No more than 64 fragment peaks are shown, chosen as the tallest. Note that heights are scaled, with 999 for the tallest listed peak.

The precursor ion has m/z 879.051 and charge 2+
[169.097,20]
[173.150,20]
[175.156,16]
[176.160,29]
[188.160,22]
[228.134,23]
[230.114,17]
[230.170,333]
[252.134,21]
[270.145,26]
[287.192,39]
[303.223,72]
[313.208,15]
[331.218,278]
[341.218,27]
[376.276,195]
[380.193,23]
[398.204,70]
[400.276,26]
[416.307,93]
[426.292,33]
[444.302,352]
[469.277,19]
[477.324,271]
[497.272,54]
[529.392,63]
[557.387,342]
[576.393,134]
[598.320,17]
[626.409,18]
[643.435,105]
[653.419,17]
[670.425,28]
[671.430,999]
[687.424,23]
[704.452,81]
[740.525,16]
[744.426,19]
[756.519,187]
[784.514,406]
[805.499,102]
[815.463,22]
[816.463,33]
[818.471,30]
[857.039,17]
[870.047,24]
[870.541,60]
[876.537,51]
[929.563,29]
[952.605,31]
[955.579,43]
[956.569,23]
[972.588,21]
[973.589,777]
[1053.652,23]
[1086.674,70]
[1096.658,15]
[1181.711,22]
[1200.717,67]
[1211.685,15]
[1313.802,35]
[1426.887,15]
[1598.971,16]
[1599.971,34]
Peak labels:
y1 +K[TMT6plex]: 376.276
y2 +T: 477.324
y3 +V: 576.393
y4 +Q: 704.452
y5 +T: 805.499
y6 +A: 876.537
y7 +P: 973.589
y8 +I: 1086.674
y9 +N: 1200.717
y10 +L: 1313.802
y11 +L: 1426.887
b1 +[TMT6plex]-T: 331.218
b2 +L: 444.302
b3 +L: 557.387
b4 +N: 671.430
b5 +I: 784.514
b7 +PA: 952.605
b8 +T: 1053.652
b9 +Q: 1181.711
y4-NH3: 687.424
y7-H2O: 955.579
y7-NH3: 956.569
b2-H2O: 426.292
b4-H2O: 653.419
a1: 303.223
a2: 416.307
a3: 529.392
a4: 643.435
a5: 756.519
parent-H2O²⁺: 870.047
parent-NH3²⁺: 870.541
internal-PA: 169.097
internal-LN: 228.134
internal-TQ: 230.114
internal-PAT-H2O: 252.134
internal-PAT: 270.145
internal-LLN: 341.218
internal-PATQ: 398.204
internal-PATQV: 497.272
internal-PATQVT: 598.320
tag ion: 230.170
Candidate: [TMT6plex]-TLLNIPATQVTK[TMT6plex]
Probability: 0.99
Competing matches: -
Modifications: a TMT 6/10/11-plex tag on the N-terminus and a TMT 6/10/11-plex tag on K12
Formula: C74[13C]8H143N17[15N]2O22
Theoretical neutral mass: 1756.0864 Da
Explained intensity: 91%
Bonds covered: 11 of 11
Protein: Mitochondrial-processing peptidase subunit beta (UQCR-C1, Q9VFF0)
Order not fixed by the main ion series: none

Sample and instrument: The sample originates from Drosophila melanogaster. Experimental condition: run type: fraction series; strain: w1118; material: thorax (skeletal muscle), male; mixed conditions: age 1 week and 8 weeks; fraction: 13. The digestion used trypsin. For these measurements the instrument was Orbitrap Fusion and fragmentation was done by HCD.